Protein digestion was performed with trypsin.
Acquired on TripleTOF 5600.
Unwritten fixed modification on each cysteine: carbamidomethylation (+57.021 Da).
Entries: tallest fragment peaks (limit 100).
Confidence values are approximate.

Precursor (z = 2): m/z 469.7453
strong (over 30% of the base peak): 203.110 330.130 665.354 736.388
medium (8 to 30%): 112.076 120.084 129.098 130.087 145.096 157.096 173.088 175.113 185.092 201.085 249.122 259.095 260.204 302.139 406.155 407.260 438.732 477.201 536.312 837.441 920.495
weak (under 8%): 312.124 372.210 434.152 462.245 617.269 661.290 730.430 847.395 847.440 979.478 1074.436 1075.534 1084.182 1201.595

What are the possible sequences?
1) TTAEEFLK - 0.99

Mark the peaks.
736.388: y6; 330.130: int. AEE; 665.354: y5; 536.312: y4; 130.087: y1-NH3; 837.441: y7; 120.084: imm. F; 477.201: int. AEEF; 185.092: b2-H2O; 259.095: int. EE; 302.139: int. TAE; 661.290: b6-H2O

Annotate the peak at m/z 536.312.
That peak, m/z 536.312, is y4: the last 4 residues (EFLK), charge 1+.

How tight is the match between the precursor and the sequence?
Theory gives m/z 469.7451; the error is then +0.4 ppm.

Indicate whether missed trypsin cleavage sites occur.
Count: 0.

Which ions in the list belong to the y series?
y4, y5, y6 and y7.